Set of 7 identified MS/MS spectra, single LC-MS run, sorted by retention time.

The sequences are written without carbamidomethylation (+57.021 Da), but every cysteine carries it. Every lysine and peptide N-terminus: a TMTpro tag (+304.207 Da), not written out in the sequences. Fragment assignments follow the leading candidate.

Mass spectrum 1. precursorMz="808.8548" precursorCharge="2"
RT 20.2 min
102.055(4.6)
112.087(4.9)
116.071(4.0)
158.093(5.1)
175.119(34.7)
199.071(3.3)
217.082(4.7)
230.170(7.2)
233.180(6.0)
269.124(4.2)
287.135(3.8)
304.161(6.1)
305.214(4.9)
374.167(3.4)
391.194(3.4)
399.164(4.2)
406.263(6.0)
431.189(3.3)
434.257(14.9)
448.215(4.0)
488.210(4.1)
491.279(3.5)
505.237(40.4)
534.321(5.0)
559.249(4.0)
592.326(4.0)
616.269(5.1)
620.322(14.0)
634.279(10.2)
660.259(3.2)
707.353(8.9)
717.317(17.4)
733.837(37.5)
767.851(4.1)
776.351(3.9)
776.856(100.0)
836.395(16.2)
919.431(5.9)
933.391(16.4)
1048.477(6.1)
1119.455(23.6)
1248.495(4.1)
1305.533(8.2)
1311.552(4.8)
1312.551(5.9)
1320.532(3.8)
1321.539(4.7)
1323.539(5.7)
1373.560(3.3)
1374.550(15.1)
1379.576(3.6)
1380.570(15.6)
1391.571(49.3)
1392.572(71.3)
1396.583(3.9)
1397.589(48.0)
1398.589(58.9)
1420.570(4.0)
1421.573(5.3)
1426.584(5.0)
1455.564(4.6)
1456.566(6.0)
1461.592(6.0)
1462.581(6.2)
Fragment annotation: 175.119 [y1 +R]; 304.161 [y2 +E]; 391.194 [y3 +S]; 448.215 [y4 +G]; 505.237 [y5 +G]; 634.279 [y6 +E]; 434.257 [b1 +E]; 491.279 [b2 +G]; 620.322 [b3 +E]; 707.353 [b4 +S]; 836.395 [b5 +E]; 158.093 [y1-NH3]; 287.135 [y2-NH3]; 374.167 [y3-NH3]; 431.189 [y4-NH3]; 488.210 [y5-NH3]; 616.269 [y6-H2O]; 717.317 [y7-CH4SO]; 933.391 [y9-CH4SO]; 1119.455 [y11-CH4SO]; 919.431 [b6-CH4SO]; 1048.477 [b7-CH4SO]; 406.263 [a1]; 592.326 [a3]; 776.856 [prec-CH4SO++]; 102.055 [imm E]; 112.087 [imm R-NH3]; 305.214 [tag ion]
Best match: EGESEM[Oxidation]EGGSER (99%)
Matched intensity: 46%
Species: Homo sapiens

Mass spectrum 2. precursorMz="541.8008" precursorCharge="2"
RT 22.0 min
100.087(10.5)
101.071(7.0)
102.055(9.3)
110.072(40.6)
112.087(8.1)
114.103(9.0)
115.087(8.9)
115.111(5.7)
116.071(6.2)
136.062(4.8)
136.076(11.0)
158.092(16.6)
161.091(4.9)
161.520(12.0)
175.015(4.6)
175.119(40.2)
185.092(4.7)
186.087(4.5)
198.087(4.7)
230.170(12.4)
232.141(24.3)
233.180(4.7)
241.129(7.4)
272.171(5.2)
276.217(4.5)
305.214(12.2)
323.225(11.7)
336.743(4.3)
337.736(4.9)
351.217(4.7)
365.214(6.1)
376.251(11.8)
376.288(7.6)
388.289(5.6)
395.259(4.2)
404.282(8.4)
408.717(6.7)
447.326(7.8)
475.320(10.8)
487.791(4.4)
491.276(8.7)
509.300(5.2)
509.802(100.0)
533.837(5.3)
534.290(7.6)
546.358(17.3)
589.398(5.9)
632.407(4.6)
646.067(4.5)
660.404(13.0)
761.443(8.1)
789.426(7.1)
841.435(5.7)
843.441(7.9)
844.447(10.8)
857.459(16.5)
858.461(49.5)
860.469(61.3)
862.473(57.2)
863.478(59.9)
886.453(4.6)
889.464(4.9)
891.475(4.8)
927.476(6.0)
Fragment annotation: 175.119 [y1 +R]; 376.251 [b1 +A]; 475.320 [b2 +V]; 546.358 [b3 +A]; 660.404 [b4 +N]; 761.443 [b5 +T]; 158.092 [y1-NH3]; 447.326 [a2]; 632.407 [a4]; 509.802 [prec-CH4SO++]; 112.087 [imm R-NH3]; 305.214 [tag ion]
Best match: AVANTM[Oxidation]R (90%)
Matched intensity: 29%
Species: Homo sapiens

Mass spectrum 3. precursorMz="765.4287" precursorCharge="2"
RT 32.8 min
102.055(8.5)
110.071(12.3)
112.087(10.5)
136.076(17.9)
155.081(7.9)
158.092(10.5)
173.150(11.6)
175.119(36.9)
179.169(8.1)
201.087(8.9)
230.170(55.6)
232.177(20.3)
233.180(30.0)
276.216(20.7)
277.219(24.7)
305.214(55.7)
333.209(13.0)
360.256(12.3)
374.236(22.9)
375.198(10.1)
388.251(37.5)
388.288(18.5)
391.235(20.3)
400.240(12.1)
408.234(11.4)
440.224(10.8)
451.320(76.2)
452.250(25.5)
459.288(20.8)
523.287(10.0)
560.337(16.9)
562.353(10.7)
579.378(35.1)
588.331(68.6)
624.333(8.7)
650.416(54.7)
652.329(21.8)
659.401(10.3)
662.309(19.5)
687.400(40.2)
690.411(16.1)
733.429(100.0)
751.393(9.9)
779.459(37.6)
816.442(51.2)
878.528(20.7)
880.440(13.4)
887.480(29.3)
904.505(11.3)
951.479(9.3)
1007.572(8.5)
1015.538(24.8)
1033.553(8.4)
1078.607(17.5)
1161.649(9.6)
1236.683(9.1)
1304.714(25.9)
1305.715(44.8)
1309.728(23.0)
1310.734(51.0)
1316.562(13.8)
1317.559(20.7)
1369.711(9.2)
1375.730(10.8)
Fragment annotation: 451.320 [y1 +K]; 579.378 [y2 +Q]; 650.416 [y3 +A]; 779.459 [y4 +E]; 878.528 [y5 +V]; 1007.572 [y6 +E]; 1078.607 [y7 +A]; 452.250 [b1 +M[Oxidation]]; 523.287 [b2 +A]; 652.329 [b3 +E]; 751.393 [b4 +V]; 880.440 [b5 +E]; 951.479 [b6 +A]; 562.353 [y2-NH3]; 459.288 [b2-CH4SO]; 588.331 [b3-CH4SO]; 687.400 [b4-CH4SO]; 816.442 [b5-CH4SO]; 887.480 [b6-CH4SO]; 1015.538 [b7-CH4SO]; 624.333 [a3]; 733.429 [prec-CH4SO++]; 102.055 [imm E]; 305.214 [tag ion]
Best match: M[Oxidation]AEVEAQK (99%)
Matched intensity: 50%
Species: Homo sapiens

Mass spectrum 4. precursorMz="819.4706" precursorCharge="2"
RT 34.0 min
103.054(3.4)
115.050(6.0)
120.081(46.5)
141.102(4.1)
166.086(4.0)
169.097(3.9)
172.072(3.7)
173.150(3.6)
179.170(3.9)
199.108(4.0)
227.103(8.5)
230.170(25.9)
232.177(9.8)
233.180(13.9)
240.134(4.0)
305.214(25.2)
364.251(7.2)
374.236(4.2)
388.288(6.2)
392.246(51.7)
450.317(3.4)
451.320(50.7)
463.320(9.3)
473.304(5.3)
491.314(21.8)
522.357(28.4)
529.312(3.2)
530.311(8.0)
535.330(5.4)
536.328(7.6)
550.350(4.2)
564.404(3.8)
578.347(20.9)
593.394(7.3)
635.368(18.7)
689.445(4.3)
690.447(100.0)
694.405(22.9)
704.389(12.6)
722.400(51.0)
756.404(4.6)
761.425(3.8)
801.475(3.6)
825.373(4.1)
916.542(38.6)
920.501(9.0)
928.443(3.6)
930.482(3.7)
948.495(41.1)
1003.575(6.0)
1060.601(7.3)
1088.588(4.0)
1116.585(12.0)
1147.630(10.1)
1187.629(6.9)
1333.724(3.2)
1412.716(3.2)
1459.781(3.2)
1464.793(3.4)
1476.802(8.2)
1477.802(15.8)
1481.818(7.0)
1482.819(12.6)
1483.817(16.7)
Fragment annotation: 451.320 [y1 +K]; 522.357 [y2 +A]; 593.394 [y3 +A]; 690.447 [y4 +P]; 916.542 [y6 +PE]; 1003.575 [y7 +S]; 1060.601 [y8 +G]; 1147.630 [y9 +S]; 392.246 [b1 +S]; 491.314 [b2 +V]; 578.347 [b3 +S]; 635.368 [b4 +G]; 722.400 [b5 +S]; 948.495 [b7 +PE]; 1116.585 [b9 +PA]; 1187.629 [b10 +A]; 801.475 [y5-H2O]; 473.304 [b2-H2O]; 704.389 [b5-H2O]; 930.482 [b7-H2O]; 364.251 [a1]; 463.320 [a2]; 550.350 [a3]; 694.405 [a5]; 920.501 [a7]; 1088.588 [a9]; 141.102 [internal PA-CO]; 169.097 [internal PA]; 199.108 [internal PE-CO]; 227.103 [internal PE]; 240.134 [internal PAA]; 305.214 [tag ion]
Best match: SVSGSPEPAAK (99%)
Matched intensity: 70%
Species: Homo sapiens

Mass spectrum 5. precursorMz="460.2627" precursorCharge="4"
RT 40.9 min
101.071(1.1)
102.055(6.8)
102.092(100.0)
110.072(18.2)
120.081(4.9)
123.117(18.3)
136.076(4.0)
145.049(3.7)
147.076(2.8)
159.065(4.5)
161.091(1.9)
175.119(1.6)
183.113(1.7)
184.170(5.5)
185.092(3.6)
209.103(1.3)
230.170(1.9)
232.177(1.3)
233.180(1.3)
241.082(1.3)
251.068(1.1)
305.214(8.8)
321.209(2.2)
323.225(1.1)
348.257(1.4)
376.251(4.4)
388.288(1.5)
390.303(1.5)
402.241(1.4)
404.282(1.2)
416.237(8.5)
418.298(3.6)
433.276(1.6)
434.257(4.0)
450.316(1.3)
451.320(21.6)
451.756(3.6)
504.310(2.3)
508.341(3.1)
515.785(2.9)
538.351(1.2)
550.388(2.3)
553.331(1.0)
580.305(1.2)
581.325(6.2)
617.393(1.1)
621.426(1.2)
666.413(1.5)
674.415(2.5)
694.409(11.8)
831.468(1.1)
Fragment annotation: 451.320 [y1 +K]; 550.388 [y2 +V]; 434.257 [b1 +E]; 581.325 [b2 +F]; 694.409 [b3 +L]; 831.468 [b4 +H]; 416.237 [b4++]; 451.756 [b5++ +A]; 515.785 [b6++ +Q]; 580.305 [b7++ +E]; 553.331 [a2]; 666.413 [a3]; 101.071 [imm Q]; 102.055 [imm E]; 110.072 [imm H]; 120.081 [imm F]; 305.214 [tag ion]
Best match: EFLHAQEEVK (99%)
Matched intensity: 36%
Species: Homo sapiens

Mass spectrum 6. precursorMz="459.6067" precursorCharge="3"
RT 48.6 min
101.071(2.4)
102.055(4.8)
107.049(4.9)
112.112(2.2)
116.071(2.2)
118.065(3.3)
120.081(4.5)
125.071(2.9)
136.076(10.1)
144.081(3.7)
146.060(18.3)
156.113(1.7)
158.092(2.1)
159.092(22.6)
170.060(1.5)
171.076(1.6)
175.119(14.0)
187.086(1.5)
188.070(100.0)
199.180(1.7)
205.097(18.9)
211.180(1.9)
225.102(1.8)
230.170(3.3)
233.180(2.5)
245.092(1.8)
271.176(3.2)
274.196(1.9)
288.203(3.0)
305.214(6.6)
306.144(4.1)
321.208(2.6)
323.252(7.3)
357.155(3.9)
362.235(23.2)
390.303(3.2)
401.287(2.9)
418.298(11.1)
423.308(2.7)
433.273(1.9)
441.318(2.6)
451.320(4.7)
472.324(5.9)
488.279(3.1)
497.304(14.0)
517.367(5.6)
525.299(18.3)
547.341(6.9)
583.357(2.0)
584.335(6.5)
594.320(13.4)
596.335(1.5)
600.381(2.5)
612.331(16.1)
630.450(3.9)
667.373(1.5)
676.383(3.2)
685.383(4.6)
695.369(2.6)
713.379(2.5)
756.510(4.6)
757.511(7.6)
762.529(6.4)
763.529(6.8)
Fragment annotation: 175.119 [y1 +R]; 288.203 [y2 +L]; 401.287 [y3 +L]; 472.324 [y4 +A]; 600.381 [y5 +Q]; 418.298 [b1 +L]; 547.341 [b2 +E]; 676.383 [b3 +E]; 158.092 [y1-NH3]; 271.176 [y2-NH3]; 583.357 [y5-NH3]; 390.303 [a1]; 101.071 [imm Q]; 102.055 [imm E]; 305.214 [tag ion]
Best match: LEETQALLR (90%)
Matched intensity: 16%
Species: Homo sapiens

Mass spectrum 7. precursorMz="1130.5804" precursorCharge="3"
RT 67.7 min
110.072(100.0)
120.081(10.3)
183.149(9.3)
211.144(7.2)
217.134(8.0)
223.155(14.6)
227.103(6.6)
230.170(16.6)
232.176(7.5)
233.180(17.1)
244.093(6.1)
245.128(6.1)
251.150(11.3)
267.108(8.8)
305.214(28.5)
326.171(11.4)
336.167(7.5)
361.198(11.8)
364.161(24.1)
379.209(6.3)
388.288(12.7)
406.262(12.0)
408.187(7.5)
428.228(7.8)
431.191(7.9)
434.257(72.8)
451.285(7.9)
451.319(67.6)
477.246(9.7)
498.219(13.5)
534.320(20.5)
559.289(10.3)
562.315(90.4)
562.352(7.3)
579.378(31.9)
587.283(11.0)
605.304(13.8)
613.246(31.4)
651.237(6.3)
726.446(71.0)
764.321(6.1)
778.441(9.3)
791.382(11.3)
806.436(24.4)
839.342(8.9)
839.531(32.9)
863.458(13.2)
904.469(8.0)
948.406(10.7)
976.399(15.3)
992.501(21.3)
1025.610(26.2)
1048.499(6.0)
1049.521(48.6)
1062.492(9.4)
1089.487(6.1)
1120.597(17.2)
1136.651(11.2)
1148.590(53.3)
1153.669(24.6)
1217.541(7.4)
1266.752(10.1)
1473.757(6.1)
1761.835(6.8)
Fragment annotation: 451.319 [y1 +K]; 579.378 [y2 +Q]; 726.446 [y3 +F]; 839.531 [y4 +I]; 1025.610 [y5 +W]; 1153.669 [y6 +Q]; 1266.752 [y7 +I]; 434.257 [b1 +E]; 562.315 [b2 +Q]; 806.436 [b4 +PF]; 863.458 [b5 +G]; 992.501 [b6 +E]; 1049.521 [b7 +G]; 1148.590 [b8 +V]; 1473.757 [b11 +PLD]; 1062.492 [b17++]; 562.352 [y2-NH3]; 1136.651 [y6-NH3]; 406.262 [a1]; 534.320 [a2]; 778.441 [a4]; 1120.597 [a8]; 183.149 [internal PL-CO]; 211.144 [internal PL]; 217.134 [internal PF-CO]; 223.155 [internal HI-CO]; 227.103 [internal PE]; 244.093 [internal GEG]; 245.128 [internal PF]; 251.150 [internal HI]; 267.108 [internal EH]; 326.171 [internal PLD]; 364.161 [internal PEH]; 379.209 [internal HIQ]; 428.228 [internal IQW]; 431.191 [internal PFGE]; 477.246 [internal PEHI]; 498.219 [internal PLDGD]; 587.283 [internal PFGEGV]; 605.304 [internal PEHIQ]; 613.246 [internal PLDGDD]; 791.382 [internal PEHIQW]; 110.072 [imm H]; 120.081 [imm F]; 305.214 [tag ion]
Best match: EQPFGEGVPLDGDDPEHIQWIFQK (99%)
Matched intensity: 85%
Species: Homo sapiens

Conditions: organism=Homo sapiens. Time-resolved IMPRINTS-CETSA was used to profile changes in protein thermal stability and abundance in HEK293 cells treated with urolithin. Cells from three biological replicates treated with DMSO or urolithin for 30 min, 2 h, 6 h and 12 h were heated and multiplexed with TMT16 labels, and each multiplex was fractionated before LC-MS. Recorded for this sample: strain: HEK293; material: cells; fraction: 8. enzyme=trypsin. Instrument used: Q Exactive. Fragmentation used: HCD.